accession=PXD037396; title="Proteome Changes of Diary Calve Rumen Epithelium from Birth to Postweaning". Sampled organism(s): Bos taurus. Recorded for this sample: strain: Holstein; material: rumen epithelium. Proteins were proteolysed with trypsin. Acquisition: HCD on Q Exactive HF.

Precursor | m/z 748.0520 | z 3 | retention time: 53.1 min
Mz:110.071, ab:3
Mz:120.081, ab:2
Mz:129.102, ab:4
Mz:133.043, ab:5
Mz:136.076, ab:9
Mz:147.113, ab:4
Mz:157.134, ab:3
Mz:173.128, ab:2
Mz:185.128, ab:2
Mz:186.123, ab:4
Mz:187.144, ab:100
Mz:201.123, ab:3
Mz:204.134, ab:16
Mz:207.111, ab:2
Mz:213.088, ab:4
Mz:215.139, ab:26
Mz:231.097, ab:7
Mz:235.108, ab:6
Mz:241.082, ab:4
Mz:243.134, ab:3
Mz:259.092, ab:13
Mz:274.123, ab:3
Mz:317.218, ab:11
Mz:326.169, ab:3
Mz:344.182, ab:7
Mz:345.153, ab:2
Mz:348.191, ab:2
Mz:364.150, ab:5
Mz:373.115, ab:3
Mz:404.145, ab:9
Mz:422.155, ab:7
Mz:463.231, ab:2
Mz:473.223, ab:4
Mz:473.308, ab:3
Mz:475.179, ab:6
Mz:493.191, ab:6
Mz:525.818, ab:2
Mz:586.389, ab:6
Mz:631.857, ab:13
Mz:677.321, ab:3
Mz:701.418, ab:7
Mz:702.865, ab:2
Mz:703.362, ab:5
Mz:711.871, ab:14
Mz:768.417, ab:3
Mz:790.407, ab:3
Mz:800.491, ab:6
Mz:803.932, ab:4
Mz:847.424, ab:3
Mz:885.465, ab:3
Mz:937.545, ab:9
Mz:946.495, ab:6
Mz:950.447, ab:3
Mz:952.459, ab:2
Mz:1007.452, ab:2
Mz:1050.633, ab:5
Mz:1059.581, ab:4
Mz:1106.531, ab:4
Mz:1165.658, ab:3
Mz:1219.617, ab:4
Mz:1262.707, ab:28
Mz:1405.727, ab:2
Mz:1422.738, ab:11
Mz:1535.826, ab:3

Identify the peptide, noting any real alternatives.
TIEEYAIC(+57.02)PDLHVDLGVLGK - confident

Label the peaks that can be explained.
110.071	imm. H
129.102	y1-18
133.043	imm. C(cam)
136.076	imm. Y
147.113	y1
157.134	internal-AI-28
185.128	internal-AI
186.123	y2-18
187.144	a2
204.134	y2
207.111	internal-YA-28
213.088	internal-PD
215.139	b2
231.097	internal-EE-28
235.108	internal-YA
241.082	internal-EE-18
243.134	internal-IE
259.092	internal-EE
274.123	internal-IC(+57.02)
317.218	y3
326.169	b3-18
344.182	b3
348.191	internal-YAI
364.150	internal-EYA
373.115	internal-C(+57.02)PD
404.145	internal-EEY-18
422.155	internal-EEY
463.231	internal-PDLH
473.223	b4
473.308	y5
493.191	internal-EEYA
525.818	y10^2
586.389	y6
631.857	y12^2
677.321	internal-PDLHVD
701.418	y7
702.865	y13-18^2
703.362	y13-17^2
711.871	y13^2
768.417	y14^2
800.491	y8
803.932	y15^2
885.465	y16^2
937.545	y9
1050.633	y10
1165.658	y11
1262.707	y12
1405.727	y13-17
1422.738	y13
1535.826	y14

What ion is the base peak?
The signal at m/z 187.144 is annotated a2: the first 2 residues (TI), charge 1+, minus CO.

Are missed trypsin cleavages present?
No, none.

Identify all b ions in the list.
b2, b3 and b4.

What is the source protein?
Phosphoglucomutase-1 (PGM1, Q08DP0), residues 153 to 172.